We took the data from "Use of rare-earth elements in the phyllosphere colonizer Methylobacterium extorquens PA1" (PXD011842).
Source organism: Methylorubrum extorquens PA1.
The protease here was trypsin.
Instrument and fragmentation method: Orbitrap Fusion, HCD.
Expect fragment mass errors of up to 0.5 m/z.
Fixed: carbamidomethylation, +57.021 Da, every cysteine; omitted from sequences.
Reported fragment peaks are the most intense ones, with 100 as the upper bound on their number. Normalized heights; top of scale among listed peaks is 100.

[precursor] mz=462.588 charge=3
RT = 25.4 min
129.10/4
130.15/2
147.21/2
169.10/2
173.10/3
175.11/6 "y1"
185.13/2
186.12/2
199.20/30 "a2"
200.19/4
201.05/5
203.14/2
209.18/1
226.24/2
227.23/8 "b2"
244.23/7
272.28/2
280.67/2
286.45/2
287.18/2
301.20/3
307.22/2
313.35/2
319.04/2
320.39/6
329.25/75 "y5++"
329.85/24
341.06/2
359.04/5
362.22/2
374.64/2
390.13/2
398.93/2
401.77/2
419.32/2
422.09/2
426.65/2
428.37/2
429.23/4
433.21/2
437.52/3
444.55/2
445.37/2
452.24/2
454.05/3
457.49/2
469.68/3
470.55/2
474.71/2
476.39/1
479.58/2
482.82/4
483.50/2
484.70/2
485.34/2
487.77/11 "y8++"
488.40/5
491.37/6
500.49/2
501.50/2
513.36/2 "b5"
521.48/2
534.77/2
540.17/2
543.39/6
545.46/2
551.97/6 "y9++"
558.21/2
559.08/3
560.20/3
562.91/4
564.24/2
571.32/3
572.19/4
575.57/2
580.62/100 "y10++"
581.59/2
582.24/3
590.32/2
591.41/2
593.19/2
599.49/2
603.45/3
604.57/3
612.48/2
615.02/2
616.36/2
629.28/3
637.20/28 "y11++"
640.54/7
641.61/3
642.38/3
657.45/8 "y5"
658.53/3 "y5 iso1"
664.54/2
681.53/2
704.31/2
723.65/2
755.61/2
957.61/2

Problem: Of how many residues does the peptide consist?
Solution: Its length is 12 residues.

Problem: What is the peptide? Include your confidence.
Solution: LLGQTTDPTQRR
ID confidence: confident, 99%
Not ruled out: nothing close

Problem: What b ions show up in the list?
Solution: b2 and b5.